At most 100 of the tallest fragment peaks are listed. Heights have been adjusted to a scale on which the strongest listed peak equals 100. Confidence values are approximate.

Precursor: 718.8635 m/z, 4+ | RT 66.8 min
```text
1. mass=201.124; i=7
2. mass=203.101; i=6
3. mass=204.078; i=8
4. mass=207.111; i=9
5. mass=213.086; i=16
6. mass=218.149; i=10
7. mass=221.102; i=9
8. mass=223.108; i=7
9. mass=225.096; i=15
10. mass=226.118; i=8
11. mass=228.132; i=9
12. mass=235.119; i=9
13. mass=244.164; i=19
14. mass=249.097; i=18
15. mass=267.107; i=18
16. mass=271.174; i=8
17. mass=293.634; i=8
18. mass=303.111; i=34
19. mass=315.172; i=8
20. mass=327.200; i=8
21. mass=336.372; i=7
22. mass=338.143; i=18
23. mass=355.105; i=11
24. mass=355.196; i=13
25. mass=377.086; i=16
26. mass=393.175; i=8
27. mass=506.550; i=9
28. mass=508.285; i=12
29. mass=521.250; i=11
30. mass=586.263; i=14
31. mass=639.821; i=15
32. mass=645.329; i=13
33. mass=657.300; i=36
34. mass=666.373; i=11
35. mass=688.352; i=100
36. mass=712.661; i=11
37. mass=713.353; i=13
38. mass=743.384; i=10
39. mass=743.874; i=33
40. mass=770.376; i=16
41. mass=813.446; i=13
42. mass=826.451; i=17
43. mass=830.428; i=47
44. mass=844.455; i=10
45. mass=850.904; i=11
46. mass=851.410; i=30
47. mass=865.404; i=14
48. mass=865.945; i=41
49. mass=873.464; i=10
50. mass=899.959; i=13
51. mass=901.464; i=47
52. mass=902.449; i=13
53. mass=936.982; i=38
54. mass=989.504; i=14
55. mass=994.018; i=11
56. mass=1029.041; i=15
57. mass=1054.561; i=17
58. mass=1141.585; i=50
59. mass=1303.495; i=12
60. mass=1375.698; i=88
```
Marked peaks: 201.12 (SL internal) | 203.10 (a2) | 213.09 (b2-H2O) | 225.10 (HS internal) | 226.12 (QP internal) | 228.13 (VQ internal) | 235.12 (PH internal) | 271.17 (y2-NH3) | 303.11 (C(+57.02)AA internal) | 327.20 (AALA internal) | 355.20 (PTGV internal) | 586.26 (PTGVC(+57.02)A internal) | 639.82 (y11++) | 688.35 (y12++) | 743.38 (y13-H2O++) | 743.87 (y13-NH3++) | 826.45 (y7) | 830.43 (y15++) | 865.95 (y16++) | 901.46 (y17++) | 936.98 (y18++) | 1029.04 (y20++) | 1054.56 (y9) | 1141.59 (y10) | 1375.70 (y12)
Possible identities:
#1 ETPTGVC(+57.02)AALAAAGVQPHSLDLSHNSLR (90%)
Error: -1.7 ppm; Intensity explained: 59%; Bonds covered: 10 of 27; Protein: Monocyte differentiation antigen CD14 (CD14, P08571); Residues: 235-262; Neutral mass: 2871.425 Da; Order taken from the database: E1-A8, A9-L10, G14-Q16, L20-D21, L22-R28

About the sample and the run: The sample originates from Homo sapiens. Conditions of this sample: material: urine; method: MStern blot, Q Exactive, 75 min gradient, DDA. Fragmentation: HCD.